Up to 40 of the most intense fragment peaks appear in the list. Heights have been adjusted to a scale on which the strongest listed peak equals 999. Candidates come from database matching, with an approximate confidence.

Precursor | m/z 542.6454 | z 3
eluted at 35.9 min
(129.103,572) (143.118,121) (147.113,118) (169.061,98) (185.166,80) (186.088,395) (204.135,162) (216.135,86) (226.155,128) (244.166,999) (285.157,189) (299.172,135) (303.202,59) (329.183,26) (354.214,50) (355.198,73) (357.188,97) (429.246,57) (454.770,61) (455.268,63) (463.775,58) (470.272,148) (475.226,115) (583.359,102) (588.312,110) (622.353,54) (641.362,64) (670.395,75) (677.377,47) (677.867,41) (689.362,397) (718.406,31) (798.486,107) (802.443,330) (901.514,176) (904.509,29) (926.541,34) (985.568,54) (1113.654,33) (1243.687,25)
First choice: KGVNEIPGLTDKAVGK - 0.90
Mods: none | Formula: C71H124N20O23 | Explained intensity: 21% | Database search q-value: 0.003 | Protein match: 40S ribosomal protein S6 (PF3D7_1342000, Q8IDR9) | Location: 116-131 | Protein's organism: Plasmodium falciparum | Neutral mass: 1624.914 Da
Ions assigned: 147.113 y1+; 204.135 y2+; 303.202 y3+; 718.406 y7+; 985.568 y10+; 641.362 b6+; 454.770 b9++; 129.103 y1-H2O+; 455.268 b9++ 13C

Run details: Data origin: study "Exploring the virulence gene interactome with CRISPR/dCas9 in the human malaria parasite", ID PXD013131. Sample origin: Plasmodium falciparum 3D7. Sample conditions: strain: 3D7. Digestion: trypsin. Acquisition details: instrument Q Exactive HF-X, fragmentation HCD.